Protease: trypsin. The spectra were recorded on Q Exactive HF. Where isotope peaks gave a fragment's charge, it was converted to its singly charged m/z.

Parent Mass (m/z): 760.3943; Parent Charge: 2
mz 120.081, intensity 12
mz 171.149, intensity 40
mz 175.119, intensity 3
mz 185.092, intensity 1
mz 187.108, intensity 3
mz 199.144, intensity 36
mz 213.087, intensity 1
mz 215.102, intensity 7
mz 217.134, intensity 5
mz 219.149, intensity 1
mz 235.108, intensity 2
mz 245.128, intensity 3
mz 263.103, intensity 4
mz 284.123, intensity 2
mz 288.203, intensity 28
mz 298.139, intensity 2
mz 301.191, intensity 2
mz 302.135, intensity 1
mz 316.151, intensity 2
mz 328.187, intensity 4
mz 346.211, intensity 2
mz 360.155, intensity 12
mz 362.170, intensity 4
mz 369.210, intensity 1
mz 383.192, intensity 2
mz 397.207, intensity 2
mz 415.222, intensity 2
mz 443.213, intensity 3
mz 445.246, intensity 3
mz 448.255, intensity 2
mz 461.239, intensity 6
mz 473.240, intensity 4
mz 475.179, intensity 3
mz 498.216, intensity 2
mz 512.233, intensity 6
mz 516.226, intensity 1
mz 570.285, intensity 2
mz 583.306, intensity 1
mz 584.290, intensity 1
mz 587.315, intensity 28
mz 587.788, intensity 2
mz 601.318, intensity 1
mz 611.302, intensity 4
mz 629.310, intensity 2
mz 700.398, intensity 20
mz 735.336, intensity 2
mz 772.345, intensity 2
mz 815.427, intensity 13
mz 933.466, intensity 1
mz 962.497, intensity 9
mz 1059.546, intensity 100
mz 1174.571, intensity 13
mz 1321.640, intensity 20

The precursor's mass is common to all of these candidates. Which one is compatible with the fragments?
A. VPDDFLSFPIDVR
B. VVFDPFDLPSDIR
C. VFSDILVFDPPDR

Option B.

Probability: 99%
Peak labels: 120.081 (F immonium); 171.149 (a2); 175.119 (y1); 185.092 (int. PS); 199.144 (b2); 213.087 (int. DP); 217.134 (int. PF-CO); 235.108 (int. FD-CO); 245.128 (int. PF); 263.103 (int. FD); 288.203 (y2); 298.139 (int. SDI-H2O); 316.151 (int. SDI); 346.211 (b3); 360.155 (int. FDP); 362.170 (int. VFD); 461.239 (b4); 473.240 (y4-NH3); 475.179 (int. DPFD); 570.285 (y5-NH3); 587.315 (y5); 587.788 (y10++); 700.398 (y6); 815.427 (y7); 933.466 (b8); 962.497 (y8); 1059.546 (y9); 1174.571 (y10); 1321.640 (y11)